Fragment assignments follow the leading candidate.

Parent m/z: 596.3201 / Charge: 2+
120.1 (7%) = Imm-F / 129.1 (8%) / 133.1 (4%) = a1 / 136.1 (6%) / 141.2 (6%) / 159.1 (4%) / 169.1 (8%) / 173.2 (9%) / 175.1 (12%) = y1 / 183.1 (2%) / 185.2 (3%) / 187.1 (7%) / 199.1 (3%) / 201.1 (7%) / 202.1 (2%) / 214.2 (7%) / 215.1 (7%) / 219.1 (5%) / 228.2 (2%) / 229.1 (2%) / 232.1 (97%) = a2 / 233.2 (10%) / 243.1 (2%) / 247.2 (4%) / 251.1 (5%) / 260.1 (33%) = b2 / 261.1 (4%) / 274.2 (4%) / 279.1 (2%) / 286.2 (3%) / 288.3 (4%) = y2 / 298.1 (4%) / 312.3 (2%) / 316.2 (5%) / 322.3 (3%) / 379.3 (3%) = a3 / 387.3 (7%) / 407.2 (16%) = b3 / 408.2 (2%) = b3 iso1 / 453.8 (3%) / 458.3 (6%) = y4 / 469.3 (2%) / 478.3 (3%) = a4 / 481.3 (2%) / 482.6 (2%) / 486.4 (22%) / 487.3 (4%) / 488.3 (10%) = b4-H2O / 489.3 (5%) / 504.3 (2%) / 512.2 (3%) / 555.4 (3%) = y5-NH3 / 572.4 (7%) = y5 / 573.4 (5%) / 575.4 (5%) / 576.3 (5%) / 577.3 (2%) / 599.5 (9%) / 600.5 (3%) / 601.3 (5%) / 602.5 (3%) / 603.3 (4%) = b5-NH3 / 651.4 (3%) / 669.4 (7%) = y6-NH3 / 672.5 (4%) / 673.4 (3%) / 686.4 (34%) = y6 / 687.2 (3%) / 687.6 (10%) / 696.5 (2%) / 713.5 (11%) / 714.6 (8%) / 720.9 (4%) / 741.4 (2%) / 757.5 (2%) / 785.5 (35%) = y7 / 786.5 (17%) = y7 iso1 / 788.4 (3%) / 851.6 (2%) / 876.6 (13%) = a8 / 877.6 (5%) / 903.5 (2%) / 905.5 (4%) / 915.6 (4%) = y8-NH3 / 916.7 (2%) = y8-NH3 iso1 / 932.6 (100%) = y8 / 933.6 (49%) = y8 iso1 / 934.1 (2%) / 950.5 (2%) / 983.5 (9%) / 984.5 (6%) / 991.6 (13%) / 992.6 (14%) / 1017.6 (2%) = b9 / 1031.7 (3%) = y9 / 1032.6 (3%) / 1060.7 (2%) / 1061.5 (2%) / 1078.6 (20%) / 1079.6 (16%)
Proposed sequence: C[+57.0215]VFVNNGLLR 99%
Modified residues: carbamidomethylation on C1
Calculated monoisotopic mass: 1190.6230 Da
Intensity explained: 55%
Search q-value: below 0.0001
Measured neutral mass: 1190.626 Da

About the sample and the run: The sample was taken from Nitrosopumilus maritimus SCM1. The sample: strain: SCM1; material: whole cells; medium: trace metal clean medium with 1 mM ammonia. Proteolytic enzyme: trypsin. The instrument was Orbitrap Fusion. MS2 resolution: low (0.5 m/z tolerance).